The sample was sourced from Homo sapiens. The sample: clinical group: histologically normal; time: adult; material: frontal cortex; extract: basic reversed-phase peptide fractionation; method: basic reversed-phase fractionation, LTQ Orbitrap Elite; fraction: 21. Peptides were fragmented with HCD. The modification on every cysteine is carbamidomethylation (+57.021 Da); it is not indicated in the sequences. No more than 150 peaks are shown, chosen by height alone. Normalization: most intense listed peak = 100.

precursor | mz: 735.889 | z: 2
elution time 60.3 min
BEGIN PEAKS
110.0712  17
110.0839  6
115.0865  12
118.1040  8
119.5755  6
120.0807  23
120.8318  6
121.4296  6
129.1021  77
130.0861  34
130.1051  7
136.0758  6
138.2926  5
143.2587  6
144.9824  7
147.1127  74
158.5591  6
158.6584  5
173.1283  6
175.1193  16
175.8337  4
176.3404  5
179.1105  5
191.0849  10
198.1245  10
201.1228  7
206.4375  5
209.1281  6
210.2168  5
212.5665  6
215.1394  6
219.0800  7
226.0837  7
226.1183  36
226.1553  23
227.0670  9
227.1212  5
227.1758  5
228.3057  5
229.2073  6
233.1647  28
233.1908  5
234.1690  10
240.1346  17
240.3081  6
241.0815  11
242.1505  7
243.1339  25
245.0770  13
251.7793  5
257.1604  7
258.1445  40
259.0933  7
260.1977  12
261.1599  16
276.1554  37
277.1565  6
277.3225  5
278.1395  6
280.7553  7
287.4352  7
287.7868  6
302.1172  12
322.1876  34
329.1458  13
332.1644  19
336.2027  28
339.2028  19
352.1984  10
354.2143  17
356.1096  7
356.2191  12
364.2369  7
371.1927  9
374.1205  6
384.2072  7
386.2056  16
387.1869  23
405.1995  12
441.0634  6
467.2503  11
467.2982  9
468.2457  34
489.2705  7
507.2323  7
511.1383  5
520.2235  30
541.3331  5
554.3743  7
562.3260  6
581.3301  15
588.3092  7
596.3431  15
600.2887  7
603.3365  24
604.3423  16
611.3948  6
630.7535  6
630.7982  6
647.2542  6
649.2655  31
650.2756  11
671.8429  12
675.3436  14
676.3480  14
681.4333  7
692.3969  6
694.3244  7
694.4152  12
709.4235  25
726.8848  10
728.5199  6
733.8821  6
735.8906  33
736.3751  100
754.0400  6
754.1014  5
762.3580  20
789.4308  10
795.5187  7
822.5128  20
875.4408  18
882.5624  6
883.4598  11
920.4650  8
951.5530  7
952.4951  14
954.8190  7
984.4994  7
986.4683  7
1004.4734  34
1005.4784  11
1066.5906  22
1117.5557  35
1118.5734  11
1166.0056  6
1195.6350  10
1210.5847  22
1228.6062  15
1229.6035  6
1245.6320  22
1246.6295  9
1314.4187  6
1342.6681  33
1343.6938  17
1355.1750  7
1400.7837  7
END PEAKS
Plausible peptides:
#1 KPQLELIEDEEK, probability 99%
Modified residues: none; Chemical formula: C64H107N15O24; Theoretical neutral mass: 1469.7613 Da; Matched intensity: 54%; Backbone bonds with an ion: 11 of 11; Protein match: Microtubule-associated protein 1B (MAP1B, P46821); Protein positions: 855-866; Precursor neutral mass: 1469.763 Da
Peaks accounted for: y1-H2O (129.1021) | y1 (147.1127) | y2-H2O (258.1445) | y2 (276.1554) | int PQ (226.1183) | y9 (1117.5557) | y8 (1004.4734) | y1-NH3 (130.0861) | int PQLE (468.2457) | p²⁺ (735.8906) | y11 (1342.6681) | y5 (649.2655) | y4 (520.2235) | b3-H2O (336.2027) | int LE (243.1339) | b6 (709.4235) | y3-H2O (387.1869) | b2 (226.1553) | b9 (1066.5906) | y10 (1245.6320) | y6 (762.3580) | b7 (822.5128) | int PQL (339.2028) | y7 (875.4408) | b3 (354.2143) | b5 (596.3431) | int PQLEL (581.3301) | y10-NH3 (1228.6062) | int ED (245.0770) | int PQLELI (694.4152) | int LEL (356.2191) | y11²⁺ (671.8429) | y3 (405.1995) | int EE-H2O (241.0815) | y8 M+1 (1005.4784) | int PQ-CO (198.1245) | b10 (1195.6350) | p-H2O²⁺ (726.8848) | int QLE (371.1927) | b4 (467.2982) | y10 M+1 (1246.6295) | int ED-H2O (227.0670) | b8 (951.5530) | y1-H2O M+1 (130.1051) | a6 (681.4333) | int EE (259.0933) | int QL (242.1505) | int EDE-H2O (356.1096) | y8-H2O (986.4683) | b2-NH3 (209.1281) | y10-NH3 M+1 (1229.6035) | b6-NH3 (692.3969) | int EDE (374.1205) | y2 M+1 (277.1565) | int LE-CO (215.1394) | int PQ M+1 (227.1212) | int LI (227.1758)